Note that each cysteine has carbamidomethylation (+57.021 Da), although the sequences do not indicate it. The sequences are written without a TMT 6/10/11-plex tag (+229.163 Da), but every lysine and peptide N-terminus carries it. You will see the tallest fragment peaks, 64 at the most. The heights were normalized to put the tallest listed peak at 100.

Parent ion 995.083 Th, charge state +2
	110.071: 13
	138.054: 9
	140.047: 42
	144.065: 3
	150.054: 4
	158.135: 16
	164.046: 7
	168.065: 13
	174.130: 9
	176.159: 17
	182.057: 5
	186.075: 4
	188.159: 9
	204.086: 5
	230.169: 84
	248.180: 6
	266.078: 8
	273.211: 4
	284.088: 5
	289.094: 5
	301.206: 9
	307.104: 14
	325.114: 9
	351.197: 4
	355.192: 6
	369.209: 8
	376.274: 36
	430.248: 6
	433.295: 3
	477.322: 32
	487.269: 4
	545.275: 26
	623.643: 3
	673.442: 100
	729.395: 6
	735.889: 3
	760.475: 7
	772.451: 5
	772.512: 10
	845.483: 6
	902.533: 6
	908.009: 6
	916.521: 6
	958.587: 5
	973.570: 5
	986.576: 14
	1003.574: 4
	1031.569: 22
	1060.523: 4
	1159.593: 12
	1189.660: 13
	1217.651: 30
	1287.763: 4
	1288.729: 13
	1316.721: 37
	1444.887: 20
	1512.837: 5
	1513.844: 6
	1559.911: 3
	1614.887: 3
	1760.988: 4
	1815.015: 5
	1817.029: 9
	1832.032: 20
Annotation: 376.274 is y1, 477.322 is y2, 673.442 is y4, 772.512 is y5, 958.587 is y6, 1444.887 is y8, 1559.911 is y9, 301.206 is b1, 430.248 is b2, 545.275 is b3, 902.533 is b4, 1031.569 is b5, 1217.651 is b6, 1316.721 is b7, 1512.837 is b9, 273.211 is a1, 1003.574 is a5, 1189.660 is a6, 1288.729 is a7, 986.576 is p-17^2, 772.451 is int KEWV, 230.169 is cleaved tag, 1513.844 is b9 iso1
ID: AEDKEWVPVTK
ID confidence: near certain
Lower-ranked matches: none in contention
Elemental formula: C83[13C]12H152N17[15N]3O25
Monoisotopic mass: 1988.1551 Da
Bonds covered: 9 of 10
Source protein: Small ribosomal subunit protein uS5 (NEMVEDRAFT_v1g178799, A7RJJ7)
Measured neutral mass: 1988.151 Da
Order not fixed by the main ion series: P8-V9

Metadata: The sample originates from Nematostella vectensis. The sample: material: decellularized mesoglea (extracellular matrix). Peptides were generated by digestion with trypsin. What were the spectra measured on? Q Exactive.